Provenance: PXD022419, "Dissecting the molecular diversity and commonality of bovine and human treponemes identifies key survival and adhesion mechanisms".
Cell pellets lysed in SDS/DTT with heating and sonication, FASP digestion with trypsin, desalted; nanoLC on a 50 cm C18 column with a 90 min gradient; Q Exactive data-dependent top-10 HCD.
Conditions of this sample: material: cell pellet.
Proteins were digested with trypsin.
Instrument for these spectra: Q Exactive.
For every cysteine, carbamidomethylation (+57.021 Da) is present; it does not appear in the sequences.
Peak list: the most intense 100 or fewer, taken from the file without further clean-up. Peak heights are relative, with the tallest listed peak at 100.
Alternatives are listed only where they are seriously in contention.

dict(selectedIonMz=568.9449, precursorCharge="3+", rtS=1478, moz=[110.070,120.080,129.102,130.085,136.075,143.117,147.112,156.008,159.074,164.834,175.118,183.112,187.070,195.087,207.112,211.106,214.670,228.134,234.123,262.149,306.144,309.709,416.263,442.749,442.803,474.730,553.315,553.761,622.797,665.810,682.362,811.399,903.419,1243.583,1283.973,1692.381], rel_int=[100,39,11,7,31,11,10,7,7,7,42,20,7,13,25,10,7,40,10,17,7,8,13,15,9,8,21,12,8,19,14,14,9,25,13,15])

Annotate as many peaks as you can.
175.12: y1
416.26: y3
553.32: y4
682.36: y5
811.40: y6
474.73: y7++
553.76: y9++
1243.58: y10
665.81: y11++
228.13: b2
211.11: b2-NH3
159.07: internal-GT
195.09: internal-HG
110.07: imm H
120.08: imm F

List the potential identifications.
LNFSHGTHEEHQIR
ID confidence: near certain

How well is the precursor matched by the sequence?
theoretical_mz=568.9449; error=0.0 ppm.

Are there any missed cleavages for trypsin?
There are none.

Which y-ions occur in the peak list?
y1, y3, y4, y5, y6, y7, y9, y10 and y11.

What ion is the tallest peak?
Identity of m/z 110.070: imm H - the immonium ion of histidine.